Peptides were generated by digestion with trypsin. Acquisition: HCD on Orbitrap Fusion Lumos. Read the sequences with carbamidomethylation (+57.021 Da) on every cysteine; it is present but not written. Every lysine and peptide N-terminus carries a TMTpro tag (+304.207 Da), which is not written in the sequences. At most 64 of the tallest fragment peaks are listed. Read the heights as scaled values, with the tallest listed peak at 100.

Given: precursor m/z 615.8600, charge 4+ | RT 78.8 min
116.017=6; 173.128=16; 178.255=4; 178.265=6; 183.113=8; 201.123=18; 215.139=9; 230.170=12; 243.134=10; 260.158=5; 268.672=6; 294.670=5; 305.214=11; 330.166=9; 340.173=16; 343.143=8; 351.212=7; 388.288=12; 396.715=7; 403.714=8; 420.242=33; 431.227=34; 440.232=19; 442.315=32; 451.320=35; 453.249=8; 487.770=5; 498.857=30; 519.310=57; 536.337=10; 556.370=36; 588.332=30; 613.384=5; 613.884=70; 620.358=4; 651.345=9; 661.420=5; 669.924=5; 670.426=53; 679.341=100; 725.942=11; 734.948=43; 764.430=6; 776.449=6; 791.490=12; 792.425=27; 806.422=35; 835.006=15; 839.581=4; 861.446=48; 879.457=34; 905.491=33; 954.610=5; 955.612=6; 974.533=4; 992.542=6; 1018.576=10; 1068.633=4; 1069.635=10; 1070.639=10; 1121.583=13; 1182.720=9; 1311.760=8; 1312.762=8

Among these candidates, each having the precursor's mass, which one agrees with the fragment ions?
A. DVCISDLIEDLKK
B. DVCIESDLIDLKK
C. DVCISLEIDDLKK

The answer is C, DVCISLEIDDLKK.

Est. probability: 99%
Interpreted peaks: y1 (451.320); y2++ (442.315); y3++ (498.857); y4++ (556.370); y5++ (613.884); y6++ (670.426); y7++ (734.948); y8++ (791.490); y9++ (835.006); b1 (420.242); b2 (519.310); b3 (679.341); b4 (792.425); b5 (879.457); b6 (992.542); b7 (1121.583); y6-H2O++ (661.420); y7-H2O++ (725.942); b5-H2O (861.446); b6-H2O (974.533); a3 (651.345); a4 (764.430); internal IS-CO (173.128); internal IS-H2O (183.113); internal IS (201.123); internal LE-CO (215.139); internal LE (243.134); internal SLE (330.166); internal DDLK (776.449); cleaved tag (305.214)